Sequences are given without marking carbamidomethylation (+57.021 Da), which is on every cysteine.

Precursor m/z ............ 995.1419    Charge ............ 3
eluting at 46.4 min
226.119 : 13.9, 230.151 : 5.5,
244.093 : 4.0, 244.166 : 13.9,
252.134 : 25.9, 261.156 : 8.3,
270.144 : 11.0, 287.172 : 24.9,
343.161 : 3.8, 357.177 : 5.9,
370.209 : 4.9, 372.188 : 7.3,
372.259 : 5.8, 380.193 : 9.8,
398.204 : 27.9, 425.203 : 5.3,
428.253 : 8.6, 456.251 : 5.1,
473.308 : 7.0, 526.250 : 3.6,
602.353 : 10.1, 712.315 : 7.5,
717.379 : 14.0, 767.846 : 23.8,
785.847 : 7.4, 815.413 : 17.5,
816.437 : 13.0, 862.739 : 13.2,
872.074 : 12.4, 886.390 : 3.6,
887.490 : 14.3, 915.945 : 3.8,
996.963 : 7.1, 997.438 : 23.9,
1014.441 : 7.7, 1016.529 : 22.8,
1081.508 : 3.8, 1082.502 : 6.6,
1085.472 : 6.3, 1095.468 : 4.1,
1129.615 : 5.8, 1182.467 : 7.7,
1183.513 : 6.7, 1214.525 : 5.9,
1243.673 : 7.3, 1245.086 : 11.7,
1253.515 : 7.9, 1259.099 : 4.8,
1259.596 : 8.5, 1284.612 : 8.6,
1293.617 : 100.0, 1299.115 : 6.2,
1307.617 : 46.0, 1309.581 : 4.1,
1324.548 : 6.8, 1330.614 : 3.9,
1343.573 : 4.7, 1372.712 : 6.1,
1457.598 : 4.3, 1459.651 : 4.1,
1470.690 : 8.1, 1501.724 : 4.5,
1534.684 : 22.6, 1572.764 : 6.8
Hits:
1. (+26)-ATAQPPTETGESSQAEENIEAVDETKPK	80%
Observed mass: 2982.404 Da
Peak identities: 226.119 int(QP); 230.151 int(TK); 244.093 int(EN); 244.166 y2; 252.134 b3-18; 270.144 b3; 357.177 int(ENI); 370.209 a4; 372.259 y3; 380.193 b4-18; 398.204 b4; 425.203 int(PPTE); 473.308 y4; 526.250 int(PPTET); 602.353 y5; 717.379 y6; 816.437 y7; 887.490 y8; 1016.529 y9; 1081.508 y20^2+; 1129.615 y10; 1243.673 y11; 1245.086 y23^2+; 1284.612 y24-18^2+; 1293.617 y24^2+; 1372.712 y12; 1501.724 y13; 1572.764 y14

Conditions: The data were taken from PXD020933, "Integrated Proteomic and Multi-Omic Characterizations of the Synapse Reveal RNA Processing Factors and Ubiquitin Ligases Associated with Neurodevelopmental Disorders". The study covers Homo sapiens and Mus musculus. The study maps the composition of the excitatory synapse by proteomics of postsynaptic density (PSD) preparations from human iPSC-derived induced neurons and third-trimester fetal human cortex. It also maps the interactors of the neurodevelopmental disorder proteins CUL3 and DDX3X by immunoprecipitation from adult mouse cortex, with IgG as control. Sample details: strain: hiPSC-derived induced neurons; material: induced neurons; time: 3 weeks; extract: postsynaptic density fraction. Proteolysis: trypsin. Instrument and fragmentation method: Q Exactive, HCD.